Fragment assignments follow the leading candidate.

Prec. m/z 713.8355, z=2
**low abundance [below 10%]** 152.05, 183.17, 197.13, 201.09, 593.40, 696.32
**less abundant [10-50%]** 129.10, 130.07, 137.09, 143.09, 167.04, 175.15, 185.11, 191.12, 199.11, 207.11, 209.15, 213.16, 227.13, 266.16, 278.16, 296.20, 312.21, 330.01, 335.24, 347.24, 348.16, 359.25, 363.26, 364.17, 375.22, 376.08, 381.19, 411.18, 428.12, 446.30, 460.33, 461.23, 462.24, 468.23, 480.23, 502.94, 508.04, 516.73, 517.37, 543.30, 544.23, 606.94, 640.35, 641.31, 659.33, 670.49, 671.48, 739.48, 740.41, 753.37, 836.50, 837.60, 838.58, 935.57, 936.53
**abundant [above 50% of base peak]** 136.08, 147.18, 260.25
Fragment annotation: 147.18 -> y1+ +K, 260.25 -> y2+ +L, 359.25 -> y3+ +V, 460.33 -> y4+ +T, 670.49 -> y6+ +PI, 837.60 -> y7+ +S(ph), 936.53 -> y8+ +V, 517.37 -> y9++ +P, 227.13 -> b2+ +EP, 129.10 -> y1-H2O+, 739.48 -> y7-H3PO4+, 838.58 -> y8-H3PO4+, 935.57 -> y9-H3PO4+, 209.15 -> b2-H2O+, 296.20 -> b3-H3PO4+, 659.33 -> b6-H3PO4+, 199.11 -> a2+, 461.23 -> y4+ M+1, 671.48 -> y6+ M+1, 740.41 -> y7-H3PO4+ M+1
Assignment: EPS(ph)PVS(ph)PITVLK
Posterior probability: 99%
Other candidates: none
Modified residues: phosphorylation on S3 and phosphorylation on S6
Chemical formula: C58H101N13O24P2
Monoisotopic mass: 1425.6558 Da
Matched intensity: 37%
Bonds covered: 9 of 11
Protein's organism: Mus musculus
Order taken from the database: E1-P2, P7-I8

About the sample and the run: The sample was sourced from Mus musculus. Source instrument: Orbitrap Fusion Lumos. Low-resolution MS/MS; allow 0.5 m/z on fragment masses.